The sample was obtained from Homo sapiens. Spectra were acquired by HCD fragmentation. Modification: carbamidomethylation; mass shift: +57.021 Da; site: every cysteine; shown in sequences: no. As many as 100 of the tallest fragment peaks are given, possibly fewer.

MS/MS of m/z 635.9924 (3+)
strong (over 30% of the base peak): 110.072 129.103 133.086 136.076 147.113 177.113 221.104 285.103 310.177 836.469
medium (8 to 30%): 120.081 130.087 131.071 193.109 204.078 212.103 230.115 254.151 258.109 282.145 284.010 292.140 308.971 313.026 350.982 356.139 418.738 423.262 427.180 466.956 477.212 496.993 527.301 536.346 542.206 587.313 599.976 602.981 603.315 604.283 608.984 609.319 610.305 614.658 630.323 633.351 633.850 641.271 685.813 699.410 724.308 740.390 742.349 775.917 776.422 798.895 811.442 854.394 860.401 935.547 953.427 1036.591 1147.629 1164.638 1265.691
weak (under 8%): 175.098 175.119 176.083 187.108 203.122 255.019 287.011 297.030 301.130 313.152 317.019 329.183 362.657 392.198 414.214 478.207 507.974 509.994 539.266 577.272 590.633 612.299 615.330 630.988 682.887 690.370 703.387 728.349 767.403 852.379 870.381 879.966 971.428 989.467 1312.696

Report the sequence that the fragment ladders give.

With a charge of 3+, the precursor at m/z 635.9924 amounts to 1904.955 Da as a neutral molecule.

y series, read from the C-terminus, beginning at water plus a proton (19.018):
y1 147.113: +128.095 = K
y2 310.177: +163.064 = Y
y3 423.262: +113.085 = L/I
y4 536.346: +113.084 = L/I
y5 699.410: +163.064 = Y
y6 836.469: +137.059 = H
y7 935.547: +99.078 = V
y8 1036.591: +101.044 = T
y9 1164.638: +128.047 = Q
y10 1265.691: +101.053 = T
The whole peptide (MH+) lies 640.27 above the last y ion, matching an unresolved gap

b-ion ladder, read starting at the N-terminus, from a single proton (1.007):
b2 285.103: +284.096 = tentatively H + M(+15.99), order unknown
b3 356.139: +71.036 = A
b4 427.180: +71.041 = A
b5 542.206: +115.026 = D
b6 641.271: +99.065 = V
b8 870.381: +229.110 = tentatively Q + T, order unknown
b9 971.428: +101.047 = T

Combined: <gap 284.096>AADVTQTVHYLLYK. These steps give only the mass of each gap. L stands for leucine or isoleucine, which have the same mass.

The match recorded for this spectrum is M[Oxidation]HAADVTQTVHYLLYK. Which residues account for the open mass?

The gap of 284.096 is M[Oxidation]H, calculated 284.094.
The peptide's calculated mass is 1904.945 Da.

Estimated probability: 0.99
Annotated peaks: 221.104 b2-CH4SO, 285.103 b2, 836.469 y6, 147.113 y1, 310.177 y2, 136.076 immonium Y, 129.103 y1-H2O, 110.072 immonium H, 641.271 b6, 811.442 y14^2, 130.087 y1-NH3, 699.410 y5, 614.658 precursor-CH4SO^3, 356.139 b3, 1036.591 y8, 418.738 y6^2, 742.349 b13^2, 685.813 b12^2, 776.422 y13^2 iso1, 604.283 b11^2, 542.206 b5, 935.547 y7, 258.109 int AAD, 775.917 y13^2, 724.308 b7-H2O, 633.850 y10^2 iso1, 423.262 y3, 633.351 y10^2, 1265.691 y10, 536.346 y4, 292.140 b3-CH4SO, 427.180 b4, 1164.638 y9, 798.895 b14^2, 477.212 b9-H2O^2, 953.427 b9-H2O, 630.323 precursor-NH3^3, 212.103 int TQ-H2O, 1147.629 y9-NH3, 527.301 int HYLL, 230.115 int TQ, 362.657 b7-H2O^2, 301.130 int HY, 767.403 y13-NH3^2, 971.428 b9, 879.966 y15^2, 329.183 int VTQ, 682.887 y11^2, 870.381 b8, 414.214 int HYL, 478.207 b5-CH4SO, 577.272 b6-CH4SO